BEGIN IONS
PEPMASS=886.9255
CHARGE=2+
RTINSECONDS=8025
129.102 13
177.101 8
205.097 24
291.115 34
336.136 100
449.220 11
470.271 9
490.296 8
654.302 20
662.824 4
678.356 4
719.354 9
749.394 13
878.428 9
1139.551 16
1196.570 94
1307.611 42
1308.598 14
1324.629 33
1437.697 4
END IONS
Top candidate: GFMIQGGGFEAGMSQKK, 99%
Modified residues: none
Elemental formula: C77H121N21O23S2
Monoisotopic mass: 1771.8386 Da
Precursor error: -1.2 ppm
Bond coverage: 9 of 16
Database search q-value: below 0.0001
From protein: Peptidyl-prolyl cis-trans isomerase (ppiB, Q88IU6)
Observed mass: 1771.836 Da
Residues the ladder does not order: G1-F2, G7-F9, G12-M13, S14-K17
Peak identities: {"336.14": "b3+", "1196.57": "y12+", "1307.61": "y13-NH3+", "1324.63": "y13+", "205.10": "b2+", "654.30": "y13-NH3++", "1139.55": "y11+", "749.39": "y7+", "129.10": "y1-H2O+", "449.22": "b4+", "719.35": "y14++", "878.43": "y8+", "490.30": "y4+", "177.10": "a2+", "678.36": "y6+", "1437.70": "y14+", "662.82": "y13++"}

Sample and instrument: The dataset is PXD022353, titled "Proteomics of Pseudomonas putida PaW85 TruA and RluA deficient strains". The sample analysed here came from Pseudomonas putida KT2440. Recorded for this sample: strain: PaW85 (KT2440 isogenic); material: whole cells; genotype: rluA deletion; medium: M9 glucose + casamino acids; time: mid-log phase. The peptides come from proteins digested with trypsin. The spectra were recorded on LTQ Orbitrap XL.